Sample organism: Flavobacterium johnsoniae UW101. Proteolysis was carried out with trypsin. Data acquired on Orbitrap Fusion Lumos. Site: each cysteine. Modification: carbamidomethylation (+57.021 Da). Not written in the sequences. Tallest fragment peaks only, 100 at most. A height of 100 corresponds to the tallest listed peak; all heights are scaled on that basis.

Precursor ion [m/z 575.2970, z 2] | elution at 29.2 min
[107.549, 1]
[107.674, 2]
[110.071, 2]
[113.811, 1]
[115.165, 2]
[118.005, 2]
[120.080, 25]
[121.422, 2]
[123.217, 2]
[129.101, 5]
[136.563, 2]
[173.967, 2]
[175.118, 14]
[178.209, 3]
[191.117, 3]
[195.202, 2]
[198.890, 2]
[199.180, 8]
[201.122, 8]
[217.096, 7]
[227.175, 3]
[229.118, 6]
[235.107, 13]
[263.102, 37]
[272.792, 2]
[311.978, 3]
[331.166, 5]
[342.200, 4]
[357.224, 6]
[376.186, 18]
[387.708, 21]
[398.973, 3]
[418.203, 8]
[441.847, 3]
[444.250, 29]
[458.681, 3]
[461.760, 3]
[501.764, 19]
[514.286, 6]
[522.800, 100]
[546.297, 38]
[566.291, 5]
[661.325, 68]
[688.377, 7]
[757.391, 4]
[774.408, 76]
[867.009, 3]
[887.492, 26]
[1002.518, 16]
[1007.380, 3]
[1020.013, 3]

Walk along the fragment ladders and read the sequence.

A neutral mass of 1148.579 Da follows from the precursor at m/z 575.2970 with charge 2+.

y ladder, read from the C-terminal end, beginning with water plus a proton (19.018):
y1 175.118: +156.100 = R
y3 418.203: +243.085 = perhaps D + Q, or E + N, or G + W (order unknown)
y4 546.297: +128.094 = K
y5 661.325: +115.028 = D
y6 774.408: +113.083 = L/I
y7 887.492: +113.084 = L/I
y8 1002.518: +115.026 = D
Delta (MH+ - last y): 147.07 = F

The b series goes from the N-terminus, and its starting value is a proton (1.007):
b2 263.102: +262.095 = perhaps D + F, or M + M (order unknown)
b3 376.186: +113.084 = L/I

These steps get as far as FDLLDK[243.085 Da]R, leaving the gaps open. Each L may be isoleucine.

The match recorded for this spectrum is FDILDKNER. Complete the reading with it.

Gap 243.085 -> NE (243.086)
The peptide's calculated mass is 1148.583 Da.

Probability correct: 99%
Annotated peaks: immonium F 120.080, y1 175.118, internal IL-CO 199.180, internal DI-CO 201.122, internal IL 227.175, internal DI 229.118, a2 235.107, b2 263.102, y5 2+ 331.166, internal DIL 342.200, b3 376.186, y6 2+ 387.708, y3 418.203, y7 2+ 444.250, y8 2+ 501.764, y4 546.297, precursor-H2O 2+ 566.291, y5 661.325, y6 774.408, y7 887.492, y8 1002.518